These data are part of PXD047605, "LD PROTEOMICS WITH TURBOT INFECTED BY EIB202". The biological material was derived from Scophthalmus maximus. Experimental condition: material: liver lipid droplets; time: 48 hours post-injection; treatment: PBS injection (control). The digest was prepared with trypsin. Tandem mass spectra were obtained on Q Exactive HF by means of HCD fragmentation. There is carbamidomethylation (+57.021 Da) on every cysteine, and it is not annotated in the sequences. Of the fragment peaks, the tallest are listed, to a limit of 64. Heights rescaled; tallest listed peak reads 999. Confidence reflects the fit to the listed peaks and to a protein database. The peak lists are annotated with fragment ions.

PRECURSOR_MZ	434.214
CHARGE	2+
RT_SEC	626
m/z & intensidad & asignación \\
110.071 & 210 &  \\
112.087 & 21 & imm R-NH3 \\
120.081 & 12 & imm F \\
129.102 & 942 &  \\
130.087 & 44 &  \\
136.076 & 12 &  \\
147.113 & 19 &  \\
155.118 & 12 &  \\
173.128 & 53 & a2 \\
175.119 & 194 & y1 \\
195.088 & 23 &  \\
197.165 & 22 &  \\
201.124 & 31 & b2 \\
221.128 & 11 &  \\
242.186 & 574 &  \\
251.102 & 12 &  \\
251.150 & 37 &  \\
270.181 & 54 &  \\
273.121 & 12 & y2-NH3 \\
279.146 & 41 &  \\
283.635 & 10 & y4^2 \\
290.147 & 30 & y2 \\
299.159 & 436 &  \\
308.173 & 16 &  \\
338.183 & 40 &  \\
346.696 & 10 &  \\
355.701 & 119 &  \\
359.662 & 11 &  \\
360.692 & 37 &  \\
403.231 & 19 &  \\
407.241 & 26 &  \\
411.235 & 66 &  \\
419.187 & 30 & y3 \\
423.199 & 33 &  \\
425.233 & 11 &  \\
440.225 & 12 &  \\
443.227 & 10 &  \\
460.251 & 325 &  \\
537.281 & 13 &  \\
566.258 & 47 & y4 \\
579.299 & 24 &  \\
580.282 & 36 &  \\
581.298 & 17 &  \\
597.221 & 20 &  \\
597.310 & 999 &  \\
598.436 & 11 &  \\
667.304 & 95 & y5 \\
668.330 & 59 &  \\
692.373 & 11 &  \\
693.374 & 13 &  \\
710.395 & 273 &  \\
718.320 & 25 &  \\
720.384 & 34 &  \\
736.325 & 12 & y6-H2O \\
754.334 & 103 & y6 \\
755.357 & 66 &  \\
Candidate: LSTFEDR
ID confidence: very likely
Modifications: none | Formula: C37H58N10O14 | Theoretical neutral mass: 866.4134 Da | Share of listed intensity explained: 12% | Cleavages seen: 6 of 6 | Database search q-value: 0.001 | Measured neutral mass: 866.413 Da